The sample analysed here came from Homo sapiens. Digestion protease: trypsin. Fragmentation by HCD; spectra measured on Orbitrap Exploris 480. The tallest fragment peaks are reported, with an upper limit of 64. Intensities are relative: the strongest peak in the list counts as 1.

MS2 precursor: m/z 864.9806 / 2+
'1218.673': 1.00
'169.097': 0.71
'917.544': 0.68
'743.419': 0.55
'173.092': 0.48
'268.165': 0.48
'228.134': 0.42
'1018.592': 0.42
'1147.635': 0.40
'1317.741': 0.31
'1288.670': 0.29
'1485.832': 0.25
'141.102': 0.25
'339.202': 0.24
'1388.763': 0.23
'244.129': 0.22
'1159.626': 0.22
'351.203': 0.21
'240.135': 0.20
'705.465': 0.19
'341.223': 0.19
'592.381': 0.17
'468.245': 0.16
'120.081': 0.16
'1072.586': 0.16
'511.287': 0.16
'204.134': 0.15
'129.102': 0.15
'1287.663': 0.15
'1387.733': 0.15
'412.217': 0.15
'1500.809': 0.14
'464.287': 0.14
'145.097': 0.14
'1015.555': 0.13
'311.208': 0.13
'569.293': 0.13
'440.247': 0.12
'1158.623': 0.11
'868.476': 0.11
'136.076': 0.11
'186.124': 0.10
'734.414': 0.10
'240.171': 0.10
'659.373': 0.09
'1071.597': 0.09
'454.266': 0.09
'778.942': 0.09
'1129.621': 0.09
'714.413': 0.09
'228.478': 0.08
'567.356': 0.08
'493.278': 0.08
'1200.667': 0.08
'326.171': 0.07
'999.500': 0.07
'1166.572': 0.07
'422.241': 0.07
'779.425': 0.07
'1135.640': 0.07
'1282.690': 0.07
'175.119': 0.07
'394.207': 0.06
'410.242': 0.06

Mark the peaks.
204.134: y2 +GK
351.203: y3 +F
464.287: y4 +L
592.381: y5 +K
705.465: y6 +I
917.544: y8 +PD
1018.592: y9 +T
1147.635: y10 +E
1218.673: y11 +A
1317.741: y12 +V
659.373: y12^2
1485.832: y14 +PA
743.419: y14^2
778.942: y15^2 +A
173.092: b2 +TA
244.129: b3 +A
412.217: b5 +PA
511.287: b6 +V
129.102: y1-H2O
186.124: y2-H2O
1129.621: y10-H2O
1200.667: y11-H2O
734.414: y14-H2O^2
394.207: b5-H2O
493.278: b6-H2O
145.097: a2
141.102: internal AP-CO
169.097: internal AP
240.135: internal AAP
268.165: internal PAV
326.171: internal PDI
339.202: internal APAV
454.266: internal PDIK
468.245: internal PAVAE
569.293: internal PAVAET
120.081: imm F

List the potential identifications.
{"TAAPAVAETPDIKLFGK": 0.99}

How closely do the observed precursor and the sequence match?
Theory gives m/z 864.9802; the error is then +0.5 ppm.

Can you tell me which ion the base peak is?
Ion y11 is the peak at m/z 1218.673: the last 11 residues (AETPDIKLFGK), charge 1+.

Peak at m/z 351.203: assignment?
The ion y3 gives the peak at m/z 351.203; it corresponds to the last 3 residues (FGK), charge 1+.

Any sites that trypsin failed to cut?
1 altogether: after K13.